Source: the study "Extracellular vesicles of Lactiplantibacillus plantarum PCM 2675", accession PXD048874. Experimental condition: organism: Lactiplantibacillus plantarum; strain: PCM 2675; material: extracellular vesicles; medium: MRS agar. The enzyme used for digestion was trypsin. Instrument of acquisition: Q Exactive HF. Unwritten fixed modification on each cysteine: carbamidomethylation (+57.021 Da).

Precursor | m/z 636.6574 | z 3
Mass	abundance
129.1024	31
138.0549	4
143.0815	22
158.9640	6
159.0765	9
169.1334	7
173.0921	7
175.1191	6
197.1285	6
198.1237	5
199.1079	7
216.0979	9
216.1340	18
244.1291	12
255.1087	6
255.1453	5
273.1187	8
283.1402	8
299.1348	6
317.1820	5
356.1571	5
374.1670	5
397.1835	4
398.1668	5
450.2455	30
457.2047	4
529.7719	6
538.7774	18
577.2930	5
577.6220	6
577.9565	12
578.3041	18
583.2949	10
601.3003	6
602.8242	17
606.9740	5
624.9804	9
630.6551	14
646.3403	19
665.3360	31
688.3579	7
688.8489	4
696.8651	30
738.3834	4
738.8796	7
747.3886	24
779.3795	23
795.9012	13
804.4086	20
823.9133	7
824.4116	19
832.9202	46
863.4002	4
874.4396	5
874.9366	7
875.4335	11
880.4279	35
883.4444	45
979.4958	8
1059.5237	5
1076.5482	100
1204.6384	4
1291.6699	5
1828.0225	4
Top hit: AATGNTTSKPVTNSQGAFR
Estimated probability: 99%
Not ruled out: none found
Elemental formula: C79H130N26O29; Calculated monoisotopic mass: 1906.9497 Da; Share of listed intensity explained: 84%; Precursor neutral mass: 1906.950 Da; Peptide ends: one end was not made by the enzyme; Order not shown by the fragments: G16-F18
Ion assignments: b2 143.08, int TG 159.08, int PV-CO 169.13, int AT 173.09, y1 175.12, int PV 197.13, int NT 216.10, a3 216.13, b3 244.13, int TGN-H2O 255.11, int TGN 273.12, b4-H2O 283.14, int TSK 317.18, int TGNT 374.17, b5-H2O 397.18, b5-NH3 398.17, y4 450.25, y10-H2O(2+) 529.77, y10(2+) 538.78, y5 578.30, y11(2+) 602.82, p-H2O(3+) 630.66, y12(2+) 646.34, y6 665.34, y13-NH3(2+) 688.36, y13(2+) 696.87, y14-H2O(2+) 738.38, y14-NH3(2+) 738.88, y14(2+) 747.39, y7 779.38, y15-NH3(2+) 795.90, y15(2+) 804.41, y16-H2O(2+) 823.91, y16-NH3(2+) 824.41, y16(2+) 832.92, y8-NH3 863.40, y17-H2O(2+) 874.44, y17-NH3(2+) 874.94, y17-NH3(2+) iso1 875.43, y8 880.43, y17(2+) 883.44, y9 979.50, y10-NH3 1059.52, y10 1076.55, y11 1204.64, y12 1291.67